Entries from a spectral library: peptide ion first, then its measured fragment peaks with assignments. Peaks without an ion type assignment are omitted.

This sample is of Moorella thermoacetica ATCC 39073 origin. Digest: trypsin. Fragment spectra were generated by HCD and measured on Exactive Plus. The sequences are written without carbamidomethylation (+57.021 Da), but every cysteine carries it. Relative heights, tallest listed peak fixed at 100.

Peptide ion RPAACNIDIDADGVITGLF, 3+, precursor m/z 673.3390
166.086/100.00 y1;240.133/10.75 PAA internal
272.161/16.61 ITG internal;279.170/11.46 y2
300.154/4.73 IDA internal;325.193/4.99 b3
335.658/4.84 b6^2;343.160/9.41 NID internal
344.144/10.59 DID internal;359.119/8.70 DADG internal
392.198/12.30 b7^2;396.233/19.25 b4
441.200/5.03 b8-NH3^2;449.714/30.59 b8^2
506.255/5.05 b9^2;556.262/18.10 b5
563.767/25.24 b10^2;599.285/16.60 b11^2
670.305/56.30 b6;685.305/19.12 b13^2
755.391/16.21 a7;783.384/22.33 b7
898.417/87.21 b8;1011.498/23.08 b9
1126.527/25.90 b10;1197.557/21.17 b11
1369.606/26.03 b13;1468.682/16.88 b14
Match probability: 0.99

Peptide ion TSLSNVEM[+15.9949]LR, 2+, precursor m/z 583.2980
84.045/6.92 imm. E-H2O;86.097/100.00 imm. L/I
87.056/5.46 imm. N;102.055/5.83 imm. E
112.088/2.66 imm. R-NH3;158.092/3.16 y1-NH3
161.092/23.61 a2;171.076/11.79 b2-H2O
175.119/25.20 y1;189.087/32.54 b2
270.146/2.13 SLS-H2O internal;271.178/1.81 y2-NH3
284.160/20.75 b3-H2O;288.156/1.95 SLS internal
288.204/5.26 y2;302.172/2.28 b3
315.169/2.95 LSN internal;371.195/3.27 b4-H2O
371.243/3.57 y3-CH4SO;389.203/3.29 b4
435.239/7.14 y3;500.283/13.94 y4-CH4SO
564.281/34.55 y4;599.351/8.87 y5-CH4SO
663.348/17.50 y5;713.394/16.31 y6-CH4SO
777.392/20.04 y6;800.426/41.55 y7-CH4SO
847.397/2.93 y7-NH3;864.424/42.70 y7
913.510/12.23 y8-CH4SO;977.507/9.97 y8
Match probability: 0.99

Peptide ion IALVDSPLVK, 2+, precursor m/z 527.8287
84.081/13.40 imm. K-NH3;86.097/100.00 imm. L/I
88.040/1.15 imm. D;129.102/13.88 y1-H2O
130.086/2.87 y1-NH3;147.113/4.71 y1
157.133/26.10 a2;183.149/1.21 PL-CO internal
185.128/35.55 b2;185.164/13.20 LV-CO internal
187.107/8.25 VD-CO internal;211.144/2.37 PL internal
213.159/5.00 LV internal;215.103/3.43 VD internal
246.181/3.13 y2;284.197/1.25 ALV internal
298.177/1.62 SPL internal;298.213/7.67 b3
310.212/2.08 PLV internal;328.184/1.33 LVD internal
397.246/1.18 SPLV internal;413.202/3.08 DSPL internal
456.318/8.23 y4;543.350/9.58 y5
658.376/18.53 y6;757.444/12.95 y7
870.528/11.77 y8;941.565/6.24 y9
Match probability: 0.99